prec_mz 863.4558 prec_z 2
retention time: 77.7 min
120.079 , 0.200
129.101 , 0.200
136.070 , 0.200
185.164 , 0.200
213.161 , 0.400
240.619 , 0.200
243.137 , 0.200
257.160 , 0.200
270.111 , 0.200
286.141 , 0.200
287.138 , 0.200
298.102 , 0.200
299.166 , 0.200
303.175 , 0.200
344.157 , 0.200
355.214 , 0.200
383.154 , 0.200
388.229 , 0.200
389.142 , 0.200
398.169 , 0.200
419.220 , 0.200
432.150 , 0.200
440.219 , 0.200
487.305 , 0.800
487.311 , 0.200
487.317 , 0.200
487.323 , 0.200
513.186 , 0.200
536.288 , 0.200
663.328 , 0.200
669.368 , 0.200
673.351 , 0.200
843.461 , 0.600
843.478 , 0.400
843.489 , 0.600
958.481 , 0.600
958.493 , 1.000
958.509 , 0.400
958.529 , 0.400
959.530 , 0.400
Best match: VIGQEAAVDAVADAIQR, probability 0.90
PTMs: none
Chemical formula: C73H124N22O26
Precursor error: -5.0 ppm
Explained intensity: 33%
Bond coverage: 7 of 16
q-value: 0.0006
Source protein: Clp R domain-containing protein (CHLRE_02g090850v5, A0A2K3E193)
Location: 675-691
Order taken from the database: V1-I2, G3-A7, A10-V11, A12-D13, A14-I15, Q16-R17
Labelled peaks: y9 = 958.493 | y4 = 487.305 | y8 = 843.461 | b2 = 213.161 | a2 = 185.164 | internal AVD = 286.141 | y2 = 303.175 | b7 = 669.368 | y6 = 673.351

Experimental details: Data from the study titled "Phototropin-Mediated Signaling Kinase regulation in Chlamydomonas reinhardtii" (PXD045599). In terms of species, the sample is from Chlamydomonas reinhardtii. The proteins had been digested by trypsin. Analysis was carried out on TripleTOF 5600.